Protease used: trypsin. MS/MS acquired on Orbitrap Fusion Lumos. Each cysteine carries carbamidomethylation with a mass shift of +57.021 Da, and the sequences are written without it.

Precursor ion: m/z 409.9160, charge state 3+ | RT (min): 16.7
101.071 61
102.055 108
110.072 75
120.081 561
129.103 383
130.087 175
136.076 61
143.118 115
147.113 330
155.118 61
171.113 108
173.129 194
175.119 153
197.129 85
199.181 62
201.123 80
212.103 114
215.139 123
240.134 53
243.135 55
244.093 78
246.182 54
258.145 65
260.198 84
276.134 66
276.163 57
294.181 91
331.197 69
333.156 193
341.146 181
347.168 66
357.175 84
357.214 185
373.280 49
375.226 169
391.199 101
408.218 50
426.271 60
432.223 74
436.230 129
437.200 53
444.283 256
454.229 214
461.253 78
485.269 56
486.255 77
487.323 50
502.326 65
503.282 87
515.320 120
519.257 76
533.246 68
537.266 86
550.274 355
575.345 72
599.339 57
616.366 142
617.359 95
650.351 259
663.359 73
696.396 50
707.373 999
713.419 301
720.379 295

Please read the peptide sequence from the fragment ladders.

The precursor appears at m/z 409.9160 with charge 3+; its neutral mass is 1226.726 Da.

y ladder, read from the C-terminal end, beginning with water plus a proton (19.018):
y1 147.113: +128.095 = K
y2 260.198: +113.085 = L/I
y3 373.280: +113.082 = L/I
y4 502.326: +129.046 = E
y5 616.366: +114.040 = N
y6 713.419: +97.053 = P
Intact peptide (MH+) less the final y ion: 514.31 = an open gap

We read the b series from the N-terminus, starting from a proton (1.007):
b 331.197: +330.190 = an open gap
b 444.283: +113.086 = L/I
b 515.320: +71.037 = A

From these steps alone: <330.190>LAPNELLK. L is written for L/I.

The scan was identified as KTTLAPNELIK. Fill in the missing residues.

Gap 330.190 -> KTT (330.190)
The whole peptide comes to 1226.723 Da, against 1226.726 measured.

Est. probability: 99%
Ions assigned: 102.055 is immonium E, 129.103 is y1-H2O+, 130.087 is y1-NH3+, 147.113 is y1+, 260.198 is y2+, 331.197 is b3+, 341.146 is PNE internal, 357.175 is NEL internal, 357.214 is y6++, 373.280 is y3+, 426.271 is b4-H2O+, 444.283 is b4+, 454.229 is PNEL internal, 487.323 is a5+, 502.326 is y4+, 515.320 is b5+, 599.339 is y5-NH3+, 616.366 is y5+, 696.396 is y6-NH3+, 713.419 is y6+
Likely co-fragmented peptide: VGINGFGR [z=2] - 175.119 is y1+, 436.230 is y4+, 550.274 is y5+, 663.359 is y6+, 720.379 is y7+